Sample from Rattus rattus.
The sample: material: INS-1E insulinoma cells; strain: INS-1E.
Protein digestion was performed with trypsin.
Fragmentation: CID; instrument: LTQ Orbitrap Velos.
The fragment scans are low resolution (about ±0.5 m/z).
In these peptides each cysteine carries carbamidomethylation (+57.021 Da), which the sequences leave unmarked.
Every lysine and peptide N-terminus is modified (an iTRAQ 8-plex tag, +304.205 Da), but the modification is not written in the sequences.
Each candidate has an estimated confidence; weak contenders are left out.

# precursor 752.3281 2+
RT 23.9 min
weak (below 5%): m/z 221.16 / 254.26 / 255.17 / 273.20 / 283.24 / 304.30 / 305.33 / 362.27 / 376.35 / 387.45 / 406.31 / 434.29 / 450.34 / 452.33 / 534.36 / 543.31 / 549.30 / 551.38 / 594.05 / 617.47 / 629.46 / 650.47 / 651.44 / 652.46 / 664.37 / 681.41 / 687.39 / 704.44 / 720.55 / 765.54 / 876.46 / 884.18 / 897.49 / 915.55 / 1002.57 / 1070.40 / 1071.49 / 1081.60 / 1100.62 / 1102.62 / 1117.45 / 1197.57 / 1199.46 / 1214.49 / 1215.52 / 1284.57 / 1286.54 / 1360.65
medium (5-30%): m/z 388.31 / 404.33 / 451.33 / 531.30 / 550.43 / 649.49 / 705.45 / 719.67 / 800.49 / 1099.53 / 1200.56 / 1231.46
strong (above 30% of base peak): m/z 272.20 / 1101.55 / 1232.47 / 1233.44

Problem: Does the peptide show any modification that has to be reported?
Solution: None.

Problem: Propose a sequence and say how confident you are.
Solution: ECSFCEDPR
Estimated confidence: firm, 98%

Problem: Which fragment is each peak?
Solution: y2-NH3 at 255.17, y2 at 272.20, a1 at 406.31, b1 at 434.29, b3-NH3 at 664.37, a4 at 800.49, y8 at 1070.40, y8 isotope at 1071.49, b6-H2O at 1099.53, b6-H2O isotope at 1100.62, b6 at 1117.45, b7 at 1232.47, b7 isotope at 1233.44

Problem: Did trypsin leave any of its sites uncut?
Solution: The peptide contains none.

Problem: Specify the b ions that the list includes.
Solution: b1, b6 and b7.